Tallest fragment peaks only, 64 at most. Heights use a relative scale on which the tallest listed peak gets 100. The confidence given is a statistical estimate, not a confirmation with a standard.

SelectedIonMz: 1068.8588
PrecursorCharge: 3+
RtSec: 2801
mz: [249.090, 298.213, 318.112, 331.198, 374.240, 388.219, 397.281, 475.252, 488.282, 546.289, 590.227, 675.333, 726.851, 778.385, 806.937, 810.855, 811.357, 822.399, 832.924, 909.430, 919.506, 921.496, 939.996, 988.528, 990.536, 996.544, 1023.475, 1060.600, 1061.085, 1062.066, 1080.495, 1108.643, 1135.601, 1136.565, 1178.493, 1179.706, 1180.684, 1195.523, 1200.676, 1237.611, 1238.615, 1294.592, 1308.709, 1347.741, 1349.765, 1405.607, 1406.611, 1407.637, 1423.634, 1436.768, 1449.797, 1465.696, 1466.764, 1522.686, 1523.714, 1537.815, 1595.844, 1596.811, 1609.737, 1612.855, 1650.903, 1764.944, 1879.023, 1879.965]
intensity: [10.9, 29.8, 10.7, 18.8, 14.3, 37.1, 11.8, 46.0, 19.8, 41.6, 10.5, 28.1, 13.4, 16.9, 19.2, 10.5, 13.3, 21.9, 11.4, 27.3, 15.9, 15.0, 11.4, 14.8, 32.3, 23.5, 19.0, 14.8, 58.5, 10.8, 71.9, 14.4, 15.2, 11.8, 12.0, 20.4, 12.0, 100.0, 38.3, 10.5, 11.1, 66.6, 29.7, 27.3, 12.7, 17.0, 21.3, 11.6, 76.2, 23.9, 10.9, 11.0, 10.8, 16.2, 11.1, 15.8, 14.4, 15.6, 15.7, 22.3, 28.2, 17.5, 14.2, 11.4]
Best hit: LVSQTGPVHAPIFTM[Oxidation]SVEVDGNSFEASGPSK
Chance of being right: 99%
Modified residues: oxidation on M15 | Theoretical neutral mass: 3203.5445 Da | Error: +3.1 ppm | Intensity explained: 51% | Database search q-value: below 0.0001 | Protein's organism: Homo sapiens
Peak labels:
m/z 331.198: y3 +PSK
m/z 388.219: y4 +G
m/z 475.252: y5 +S
m/z 546.289: y6 +A
m/z 675.333: y7 +E
m/z 822.399: y8 +F
m/z 909.430: y9 +S
m/z 1023.475: y10 +N
m/z 1080.495: y11 +G
m/z 1195.523: y12 +D
m/z 1294.592: y13 +V
m/z 1423.634: y14 +E
m/z 1609.737: y16 +SV
m/z 919.506: b9
m/z 990.536: b10 +A
m/z 1200.676: b12 +PI
m/z 1347.741: b13 +F
m/z 1178.493: y12-NH3
m/z 1406.611: y14-NH3
m/z 832.924: b16-H2O²⁺
m/z 249.090: internal-TM[Oxidation]

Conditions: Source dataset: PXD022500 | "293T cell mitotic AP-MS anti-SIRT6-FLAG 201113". In terms of species, the sample is from Homo sapiens. Conditions of this sample: strain: HEK293T; material: cells; treatment: paclitaxel (mitotic arrest); time: mitosis; medium: DMEM with 10% fetal bovine serum; extract: anti-FLAG immunoprecipitation, in-gel digest. The proteins had been digested by trypsin. Fragment spectra were generated by HCD and measured on Q Exactive HF.